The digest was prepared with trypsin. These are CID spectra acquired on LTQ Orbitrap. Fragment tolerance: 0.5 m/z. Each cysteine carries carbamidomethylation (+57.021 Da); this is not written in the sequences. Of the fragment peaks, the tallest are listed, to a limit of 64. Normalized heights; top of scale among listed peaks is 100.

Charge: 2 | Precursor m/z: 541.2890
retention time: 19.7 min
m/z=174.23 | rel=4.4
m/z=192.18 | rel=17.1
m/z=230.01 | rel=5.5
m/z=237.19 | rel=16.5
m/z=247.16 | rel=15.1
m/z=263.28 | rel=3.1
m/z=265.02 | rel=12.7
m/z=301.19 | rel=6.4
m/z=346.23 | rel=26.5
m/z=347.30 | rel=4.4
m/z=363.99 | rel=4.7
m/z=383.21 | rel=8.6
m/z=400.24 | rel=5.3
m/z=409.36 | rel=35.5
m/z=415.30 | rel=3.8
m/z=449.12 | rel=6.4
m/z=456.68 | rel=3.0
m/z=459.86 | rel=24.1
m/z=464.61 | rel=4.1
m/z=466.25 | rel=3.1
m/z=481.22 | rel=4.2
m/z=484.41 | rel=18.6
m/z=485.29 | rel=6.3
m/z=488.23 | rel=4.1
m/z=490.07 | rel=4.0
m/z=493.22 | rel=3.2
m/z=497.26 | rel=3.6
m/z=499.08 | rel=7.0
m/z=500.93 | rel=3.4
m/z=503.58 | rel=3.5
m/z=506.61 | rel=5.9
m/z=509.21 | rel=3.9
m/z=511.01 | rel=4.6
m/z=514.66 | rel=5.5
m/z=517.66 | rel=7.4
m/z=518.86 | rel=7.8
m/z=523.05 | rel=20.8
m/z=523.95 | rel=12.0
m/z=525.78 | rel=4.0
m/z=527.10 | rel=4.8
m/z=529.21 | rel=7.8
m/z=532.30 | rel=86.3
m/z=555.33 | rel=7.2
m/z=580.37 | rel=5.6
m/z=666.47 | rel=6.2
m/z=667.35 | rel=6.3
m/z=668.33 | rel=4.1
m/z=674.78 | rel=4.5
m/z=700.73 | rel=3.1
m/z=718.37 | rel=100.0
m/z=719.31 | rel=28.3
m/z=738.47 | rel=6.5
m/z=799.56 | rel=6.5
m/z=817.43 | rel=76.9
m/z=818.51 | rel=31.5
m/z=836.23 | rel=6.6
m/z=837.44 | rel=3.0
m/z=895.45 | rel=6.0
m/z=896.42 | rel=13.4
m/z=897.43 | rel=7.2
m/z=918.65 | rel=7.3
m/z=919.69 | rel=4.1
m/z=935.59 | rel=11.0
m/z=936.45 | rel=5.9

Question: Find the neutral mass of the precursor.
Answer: Neutral mass = 2 × (m/z − 1.00728) = 1080.563 Da.

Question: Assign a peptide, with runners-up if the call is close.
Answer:
  YTVYATHVK - 99%

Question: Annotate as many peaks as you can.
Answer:
237.19	a2
247.16	b2-H2O
265.02	b2
346.23	b3-H2O
383.21	y3
409.36	y7++
459.86	y8++
466.25	y4-H2O
484.41	y4
485.29	y4 M+1
509.21	b4-H2O
527.10	b4
532.30	parent-H2O++
555.33	y5
580.37	b5-H2O
718.37	y6
719.31	y6 M+1
817.43	y7
818.51	y7 M+1
935.59	b8
936.45	b8 M+1

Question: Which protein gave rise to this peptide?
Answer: Aminopeptidase (Tb11.02.1070, Q386F5), residues 702 to 710.

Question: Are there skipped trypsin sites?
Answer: Zero missed sites.

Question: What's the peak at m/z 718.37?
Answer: The signal at m/z 718.37 is annotated y6: the last 6 residues (YATHVK), charge 1+.